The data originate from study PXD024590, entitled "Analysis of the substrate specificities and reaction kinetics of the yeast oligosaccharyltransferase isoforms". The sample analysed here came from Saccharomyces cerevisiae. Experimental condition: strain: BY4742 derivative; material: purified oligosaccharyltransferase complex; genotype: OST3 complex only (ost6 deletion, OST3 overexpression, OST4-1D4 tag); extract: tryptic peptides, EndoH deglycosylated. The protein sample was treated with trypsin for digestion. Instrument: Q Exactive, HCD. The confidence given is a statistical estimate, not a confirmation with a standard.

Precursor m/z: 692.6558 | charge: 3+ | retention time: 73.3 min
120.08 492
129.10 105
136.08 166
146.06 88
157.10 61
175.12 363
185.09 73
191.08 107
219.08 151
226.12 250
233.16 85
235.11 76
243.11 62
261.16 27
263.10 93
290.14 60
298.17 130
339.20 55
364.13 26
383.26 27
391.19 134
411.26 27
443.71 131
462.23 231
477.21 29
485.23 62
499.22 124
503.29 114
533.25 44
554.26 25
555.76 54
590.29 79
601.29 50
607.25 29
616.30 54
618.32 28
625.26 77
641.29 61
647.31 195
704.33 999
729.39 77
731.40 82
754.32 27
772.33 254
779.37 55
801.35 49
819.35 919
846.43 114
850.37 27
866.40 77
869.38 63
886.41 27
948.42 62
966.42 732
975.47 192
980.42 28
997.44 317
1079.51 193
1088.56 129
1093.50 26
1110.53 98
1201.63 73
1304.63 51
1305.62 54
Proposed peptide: MSYKDFPQLFN[Deamidated]GGQATDR 0.99
PTMs: deamidation on N11 | Precursor mass error: +1.8 ppm | Backbone bonds with an ion: 14 of 17 | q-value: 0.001 | Protein's organism: Saccharomyces cerevisiae | Observed mass: 2074.946 Da | Order not fixed by the main ion series: M1-S2, Y3-D5
What each peak is: {"y1+": 175.12, "y2+": 290.14, "y3+": 391.19, "y4+": 462.23, "y5+": 590.29, "y6+": 647.31, "y7+": 704.33, "y8+": 819.35, "y9+": 966.42, "y10+": 1079.51, "y12+": 1304.63, "b2+": 219.08, "b5+": 625.26, "b6+": 772.33, "b7+": 869.38, "b8+": 997.44, "b8++": 499.22, "b9+": 1110.53, "b9++": 555.76, "y8-H2O+": 801.35, "y9-H2O+": 948.42, "b3-H2O+": 364.13, "b5-H2O+": 607.25, "b6-H2O+": 754.32, "b8-NH3+": 980.42, "b9-NH3+": 1093.50, "a2+": 191.08, "PQ internal": 226.12, "LF-CO internal": 233.16, "DF-CO internal": 235.11, "GGQ internal": 243.11, "LF internal": 261.16, "DF internal": 263.10, "PQL internal": 339.20, "YKDF internal": 554.26, "PQLFN[Deamidated] internal": 601.29, "F immonium": 120.08, "Y immonium": 136.08}